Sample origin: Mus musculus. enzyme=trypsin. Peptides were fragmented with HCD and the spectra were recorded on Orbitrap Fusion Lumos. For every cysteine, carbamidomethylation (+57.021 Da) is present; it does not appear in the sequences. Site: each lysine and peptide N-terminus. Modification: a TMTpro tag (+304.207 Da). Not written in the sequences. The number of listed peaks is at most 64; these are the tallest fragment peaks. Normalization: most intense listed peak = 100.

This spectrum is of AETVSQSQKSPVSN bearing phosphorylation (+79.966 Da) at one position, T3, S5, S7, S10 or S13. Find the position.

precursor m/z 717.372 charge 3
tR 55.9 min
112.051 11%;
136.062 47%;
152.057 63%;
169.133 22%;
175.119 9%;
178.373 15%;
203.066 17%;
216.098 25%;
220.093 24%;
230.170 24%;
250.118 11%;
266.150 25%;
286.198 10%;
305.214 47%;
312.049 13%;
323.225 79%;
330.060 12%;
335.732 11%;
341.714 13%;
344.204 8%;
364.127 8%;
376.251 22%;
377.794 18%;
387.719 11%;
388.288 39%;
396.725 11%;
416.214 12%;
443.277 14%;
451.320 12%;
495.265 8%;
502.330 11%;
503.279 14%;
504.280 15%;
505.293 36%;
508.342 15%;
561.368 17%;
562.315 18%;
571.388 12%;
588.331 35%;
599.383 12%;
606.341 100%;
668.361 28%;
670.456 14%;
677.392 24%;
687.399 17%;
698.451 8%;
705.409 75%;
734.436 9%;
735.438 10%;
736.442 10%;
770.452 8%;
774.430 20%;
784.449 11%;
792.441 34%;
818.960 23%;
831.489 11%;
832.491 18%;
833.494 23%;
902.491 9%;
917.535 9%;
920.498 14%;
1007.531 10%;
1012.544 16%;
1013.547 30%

The modified site is S10, giving AETVSQSQKS[+79.9663]PVSN. When tested against b9^2+ at 784.449 and b7 at 1007.531, the placement at S10 holds and the placement at S7 does not. When tested against y2 at 220.093 and y4 at 416.214, the placement at S10 holds and the placement at S13 does not. ion(s): b9^2+ at 784.449, b5 at 792.441 and b6 at 920.498 | fits: S10 | does not fit: S5.

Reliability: almost certain
Peak identities: b3 606.341, b4 705.409, intact tag 305.214, b2 505.293, b3-H2O 588.331, b5 792.441, y2 220.093, b10-H3PO4^2+ 818.960, b1 376.251, b5-H2O 774.430, y2-NH3 203.066, b4-H2O 687.399, b6 920.498, y4 416.214, b9^2+ 784.449, b7 1007.531, b6-H2O 902.491, y6-H3PO4 917.535, internal S[+79.9663]PV 364.127